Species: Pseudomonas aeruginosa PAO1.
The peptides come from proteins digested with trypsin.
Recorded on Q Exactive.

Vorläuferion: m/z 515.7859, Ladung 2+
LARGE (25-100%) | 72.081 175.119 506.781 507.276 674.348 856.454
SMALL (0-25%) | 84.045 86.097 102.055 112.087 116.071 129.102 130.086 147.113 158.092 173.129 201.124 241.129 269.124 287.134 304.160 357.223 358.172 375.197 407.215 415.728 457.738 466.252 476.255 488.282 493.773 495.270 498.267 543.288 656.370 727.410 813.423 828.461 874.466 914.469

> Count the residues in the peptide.
Number of residues: 9.

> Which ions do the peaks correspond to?
175.119 y1, 304.160 y2, 375.197 y3, 488.282 y4, 674.348 y6, 415.728 y7²⁺, 466.252 y8²⁺, 201.124 b2, 357.223 b3, 543.288 b5, 656.370 b6, 727.410 b7, 856.454 b8, 158.092 y1-NH3, 287.134 y2-NH3, 358.172 y3-NH3, 813.423 y7-NH3, 407.215 y7-NH3²⁺, 914.469 y8-NH3, 457.738 y8-NH3²⁺, 173.129 a2, 828.461 a8, 506.781 parent-H2O²⁺, 507.276 parent-NH3²⁺, 72.081 V immonium, 84.045 E-H2O immonium, 86.097 L/I immonium, 102.055 E immonium, 112.087 R-NH3 immonium

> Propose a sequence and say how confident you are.
VTRGELAER 99%